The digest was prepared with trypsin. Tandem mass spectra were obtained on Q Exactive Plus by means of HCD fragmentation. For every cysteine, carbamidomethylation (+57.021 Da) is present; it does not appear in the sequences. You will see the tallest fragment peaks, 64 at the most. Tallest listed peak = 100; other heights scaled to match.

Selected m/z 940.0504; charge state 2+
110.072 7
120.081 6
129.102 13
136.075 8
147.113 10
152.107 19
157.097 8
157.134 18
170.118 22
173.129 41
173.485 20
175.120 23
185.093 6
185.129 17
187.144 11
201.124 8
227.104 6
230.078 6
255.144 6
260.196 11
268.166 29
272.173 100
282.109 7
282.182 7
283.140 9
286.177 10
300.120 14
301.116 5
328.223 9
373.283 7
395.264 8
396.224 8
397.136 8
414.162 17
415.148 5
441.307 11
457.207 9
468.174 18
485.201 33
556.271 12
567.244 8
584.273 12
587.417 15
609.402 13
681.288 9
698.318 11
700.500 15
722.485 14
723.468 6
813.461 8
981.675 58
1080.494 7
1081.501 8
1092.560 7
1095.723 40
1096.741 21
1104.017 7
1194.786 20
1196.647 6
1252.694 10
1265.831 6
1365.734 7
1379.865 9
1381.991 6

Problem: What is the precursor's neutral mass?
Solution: 1878.086 Da = 2 × (m/z − 1.00728).

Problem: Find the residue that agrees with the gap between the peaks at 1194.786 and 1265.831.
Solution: The residue matching the gap of 71.045 is alanine (A), residue mass 71.037.

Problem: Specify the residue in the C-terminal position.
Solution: Lysine (K)

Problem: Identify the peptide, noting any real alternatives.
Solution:
- TVPSDNAVNPAILK[hydroxyisobutyryl]LLK - 0.90

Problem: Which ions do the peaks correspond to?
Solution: 129.102 = y1-H2O, 147.113 = y1, 173.129 = a2, 201.124 = b2, 260.196 = y2, 282.109 = PSD-H2O internal, 282.182 = PAI internal, 283.140 = NPA internal, 300.120 = PSD internal, 301.116 = DNA internal, 373.283 = y3, 395.264 = PAIL internal, 396.224 = NPAI internal, 414.162 = PSDN internal, 441.307 = ILK[hydroxyisobutyryl] internal, 485.201 = PSDNA internal, 584.273 = PSDNAV internal, 587.417 = y4, 609.402 = PAILK[hydroxyisobutyryl] internal, 700.500 = y5, 722.485 = PAILK[hydroxyisobutyryl]L internal, 981.675 = y8, 1095.723 = y9, 1194.786 = y10, 1265.831 = y11, 1379.865 = y12

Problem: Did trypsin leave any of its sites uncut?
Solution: Missed sites: 0.

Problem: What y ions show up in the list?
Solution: y1, y2, y3, y4, y5, y8, y9, y10, y11 and y12.